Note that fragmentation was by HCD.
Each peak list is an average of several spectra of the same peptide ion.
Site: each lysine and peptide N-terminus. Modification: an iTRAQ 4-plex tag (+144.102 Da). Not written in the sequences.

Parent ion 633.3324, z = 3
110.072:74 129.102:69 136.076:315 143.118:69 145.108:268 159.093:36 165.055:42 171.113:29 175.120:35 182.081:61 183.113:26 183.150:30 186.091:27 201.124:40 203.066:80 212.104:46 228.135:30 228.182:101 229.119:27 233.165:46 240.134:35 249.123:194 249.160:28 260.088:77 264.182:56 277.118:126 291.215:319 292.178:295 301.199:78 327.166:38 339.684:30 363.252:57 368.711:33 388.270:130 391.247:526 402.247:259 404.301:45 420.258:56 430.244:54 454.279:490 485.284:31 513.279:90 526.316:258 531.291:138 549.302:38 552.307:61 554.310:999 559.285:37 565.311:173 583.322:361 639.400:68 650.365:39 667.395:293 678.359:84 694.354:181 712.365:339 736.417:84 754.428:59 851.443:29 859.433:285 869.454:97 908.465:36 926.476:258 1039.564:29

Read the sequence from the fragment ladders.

The neutral mass of the precursor (m/z 633.3324, 3+) is 1896.975 Da.

Reading from the C-terminal end, the y series starts at water plus a proton (19.018):
y1 182.081: +163.063 = Y
y2 454.279: +272.198 = K(+144.10)
y3 583.322: +129.043 = E
y4 712.365: +129.043 = E
y5 859.433: +147.068 = F
Whole peptide (MH+) minus the last y ion: 1038.55 = a stretch of undetermined residues

Start at 1.007 (a proton) and follow the b series from the N-terminus:
b1 292.178: +291.171 = F with the terminal +144.10
b2 391.247: +99.069 = V
b3 554.310: +163.063 = Y
b4 667.395: +113.085 = L/I
b5 754.428: +87.033 = S
b6 869.454: +115.026 = D
b7 926.476: +57.022 = G
b8 1039.564: +113.088 = L/I

The matching sequence is FVYISDGLFEEKY, which has a calculated mass of 1896.975 Da. The masses do not tell L from I, so that choice is not read from the ladders.

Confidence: near certain, 99%
Identified fragments: 182.08 is y1+; 454.28 is y2+; 583.32 is y3+; 712.37 is y4+; 859.43 is y5+; 292.18 is b1+; 391.25 is b2+; 554.31 is b3+; 667.40 is b4+; 754.43 is b5+; 869.45 is b6+; 926.48 is b7+; 1039.56 is b8+; 565.31 is y3-H2O+; 694.35 is y4-H2O+; 736.42 is b5-H2O+; 851.44 is b6-H2O+; 908.47 is b7-H2O+; 264.18 is a1+; 363.25 is a2+; 526.32 is a3+; 639.40 is a4+; 143.12 is int(GL-CO); 171.11 is int(GL); 183.11 is int(IS-H2O); 201.12 is int(IS); 203.07 is int(SD); 249.12 is int(FE-CO); 260.09 is int(SDG); 277.12 is int(FE); 402.25 is int(EK); 513.28 is int(EEK-H2O); 531.29 is int(EEK); 678.36 is int(FEEK); 136.08 is imm Y; 145.11 is cleaved tag